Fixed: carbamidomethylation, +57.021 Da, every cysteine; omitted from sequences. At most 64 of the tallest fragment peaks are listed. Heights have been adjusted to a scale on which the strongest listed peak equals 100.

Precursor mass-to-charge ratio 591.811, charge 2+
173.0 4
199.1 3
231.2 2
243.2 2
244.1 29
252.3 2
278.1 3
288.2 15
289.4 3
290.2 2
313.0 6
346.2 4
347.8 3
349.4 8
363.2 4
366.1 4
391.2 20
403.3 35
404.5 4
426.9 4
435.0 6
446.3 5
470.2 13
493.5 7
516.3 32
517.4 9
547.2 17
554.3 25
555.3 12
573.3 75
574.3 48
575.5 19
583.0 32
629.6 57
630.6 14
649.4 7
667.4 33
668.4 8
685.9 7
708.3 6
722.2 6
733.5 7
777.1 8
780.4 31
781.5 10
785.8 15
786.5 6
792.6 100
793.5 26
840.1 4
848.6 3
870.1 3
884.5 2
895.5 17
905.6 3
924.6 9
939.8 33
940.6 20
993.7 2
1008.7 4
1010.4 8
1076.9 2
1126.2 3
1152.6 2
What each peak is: 173.0 (b2), 244.1 (b3), 288.2 (y2), 363.2 (a4), 391.2 (b4), 403.3 (y3), 404.5 (y3 isotope), 470.2 (y7++), 516.3 (y4), 517.4 (y4 isotope), 554.3 (b5), 555.3 (b5 isotope), 583.0 (p-H2O++), 629.6 (y5), 630.6 (y5 isotope), 649.4 (b6-H2O), 667.4 (b6), 668.4 (b6 isotope), 780.4 (b7), 781.5 (b7 isotope), 792.6 (y6), 793.5 (y6 isotope), 895.5 (b8), 939.8 (y7), 940.6 (y7 isotope), 993.7 (y8-NH3), 1008.7 (b9)
Interpretation: DGAFYLIDLR 0.99
Modifications: none
Molecular formula: C55H83N13O16
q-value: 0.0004
Neutral mass: 1181.607 Da
Order not fixed by the main ion series: D1-G2

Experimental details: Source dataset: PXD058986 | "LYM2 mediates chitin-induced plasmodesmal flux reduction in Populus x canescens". Origin (species): Populus tremula x Populus alba. Recorded for this sample: strain: INRA 717-1B4; material: leaf; extract: chitin bead affinity pull-down, SDS-PAGE gel slice in-gel tryptic digest. Proteolysis: trypsin. What were the spectra measured on? LTQ Orbitrap Velos. Fragment m/z values are accurate only to about 0.5.